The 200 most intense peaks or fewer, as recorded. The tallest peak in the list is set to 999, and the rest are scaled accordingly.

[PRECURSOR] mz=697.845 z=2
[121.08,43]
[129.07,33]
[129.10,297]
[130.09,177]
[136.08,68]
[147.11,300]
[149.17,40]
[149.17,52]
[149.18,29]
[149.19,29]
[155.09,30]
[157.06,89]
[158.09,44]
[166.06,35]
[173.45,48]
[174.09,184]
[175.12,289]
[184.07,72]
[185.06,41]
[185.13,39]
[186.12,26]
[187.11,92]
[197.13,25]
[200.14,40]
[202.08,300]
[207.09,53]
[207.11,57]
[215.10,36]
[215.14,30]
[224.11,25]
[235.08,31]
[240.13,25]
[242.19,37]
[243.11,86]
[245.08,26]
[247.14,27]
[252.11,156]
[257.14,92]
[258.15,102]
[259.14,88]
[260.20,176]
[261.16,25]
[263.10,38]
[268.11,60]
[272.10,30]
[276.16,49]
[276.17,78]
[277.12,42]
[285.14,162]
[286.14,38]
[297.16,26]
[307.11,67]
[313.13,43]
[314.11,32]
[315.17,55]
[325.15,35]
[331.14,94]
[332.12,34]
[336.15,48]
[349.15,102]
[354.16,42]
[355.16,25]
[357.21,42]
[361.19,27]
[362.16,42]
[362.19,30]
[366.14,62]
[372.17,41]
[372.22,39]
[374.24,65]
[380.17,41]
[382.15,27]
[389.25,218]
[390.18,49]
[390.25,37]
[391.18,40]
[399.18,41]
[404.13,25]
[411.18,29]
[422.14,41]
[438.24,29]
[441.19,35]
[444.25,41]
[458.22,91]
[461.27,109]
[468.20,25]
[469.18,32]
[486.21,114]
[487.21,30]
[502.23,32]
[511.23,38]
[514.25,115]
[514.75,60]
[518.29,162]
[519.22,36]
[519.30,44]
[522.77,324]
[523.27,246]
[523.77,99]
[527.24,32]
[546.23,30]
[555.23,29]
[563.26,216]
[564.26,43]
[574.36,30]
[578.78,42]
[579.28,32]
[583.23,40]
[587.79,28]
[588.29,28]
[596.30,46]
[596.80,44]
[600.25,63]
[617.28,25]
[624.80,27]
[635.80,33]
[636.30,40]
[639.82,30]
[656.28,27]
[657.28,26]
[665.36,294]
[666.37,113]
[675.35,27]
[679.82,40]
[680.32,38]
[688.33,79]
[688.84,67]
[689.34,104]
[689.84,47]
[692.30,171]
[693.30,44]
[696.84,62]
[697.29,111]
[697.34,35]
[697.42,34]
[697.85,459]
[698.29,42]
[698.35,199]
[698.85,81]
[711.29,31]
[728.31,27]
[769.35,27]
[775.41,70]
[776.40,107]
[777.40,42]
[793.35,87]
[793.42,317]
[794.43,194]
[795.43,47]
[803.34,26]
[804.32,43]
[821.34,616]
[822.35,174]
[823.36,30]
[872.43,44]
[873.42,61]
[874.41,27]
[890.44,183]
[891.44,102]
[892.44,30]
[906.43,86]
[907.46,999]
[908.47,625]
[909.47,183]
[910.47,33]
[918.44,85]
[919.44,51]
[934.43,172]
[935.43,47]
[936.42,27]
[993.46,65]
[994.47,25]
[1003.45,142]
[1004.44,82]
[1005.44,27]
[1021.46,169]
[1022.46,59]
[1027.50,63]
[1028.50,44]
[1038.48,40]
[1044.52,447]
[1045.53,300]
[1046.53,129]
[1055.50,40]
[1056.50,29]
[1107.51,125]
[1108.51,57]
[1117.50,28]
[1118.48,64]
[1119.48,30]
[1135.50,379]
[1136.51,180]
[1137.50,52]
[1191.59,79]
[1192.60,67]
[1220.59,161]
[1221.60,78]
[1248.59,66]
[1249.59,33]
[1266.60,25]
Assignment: RGFSDEEISNLK 0.90
Formula: C59H95N17O22
Matched intensity: 33%
Cleavages seen: 7 of 11
Protein's organism: Fusobacterium nucleatum
Observed mass: 1393.675 Da
Peak assignments:
- 129.10: y1-H2O+
- 130.09: y1-NH3+
- 147.11: y1+
- 242.19: y2-H2O+
- 260.20: y2+
- 297.16: internal-ISN-H2O
- 315.17: internal-ISN
- 357.21: y3-NH3+
- 374.24: y3+
- 411.18: b7++
- 444.25: y4-NH3+
- 461.27: y4+
- 502.23: b9-H2O++
- 511.23: b9++
- 546.23: b5-NH3+
- 563.26: b5+
- 564.26: b5+ M+1
- 574.36: y5+
- 624.80: b11++
- 689.34: p-NH3++
- 689.84: p-NH3++ M+1
- 692.30: b6+
- 693.30: b6+ M+1
- 697.85: p++
- 698.35: p++ M+1
- 698.85: p++ M+2
- 793.35: a7+
- 803.34: b7-H2O+
- 804.32: b7-NH3+
- 821.34: b7+
- 822.35: b7+ M+1
- 823.36: b7+ M+2
- 906.43: a8+
- 934.43: b8+
- 935.43: b8+ M+1
- 993.46: a9+
- 994.47: a9+ M+1
- 1003.45: b9-H2O+
- 1021.46: b9+
- 1022.46: b9+ M+1
- 1107.51: a10+
- 1108.51: a10+ M+1
- 1117.50: b10-H2O+
- 1118.48: b10-NH3+
- 1119.48: b10-NH3+ M+1
- 1135.50: b10+
- 1136.51: b10+ M+1
- 1137.50: b10+ M+2
- 1220.59: y11-H2O+
- 1221.60: y11-H2O+ M+1
- 1248.59: b11+
- 1249.59: b11+ M+1
Further peaks fit a co-eluting peptide: NSFHNQFELTR, 2+, precursor 696.84. Ions: y1+ 175.12, b2+ 202.08, y2+ 276.17, b3+ 349.15, y3+ 389.25, b4+ 486.21, y4+ 518.29, b5+ 600.25, y5+ 665.36, b6+ 728.31, y6+ 793.42, y7+ 907.46, y8+ 1044.52, y9+ 1191.59

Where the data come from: The sample derives from Fusobacterium nucleatum subsp. nucleatum ATCC 23726. Sample conditions: strain: ATCC 23726; material: cells; genome: NZ_CP028109.1. Proteolysis: trypsin. Which instrument and fragmentation? Orbitrap Fusion and HCD.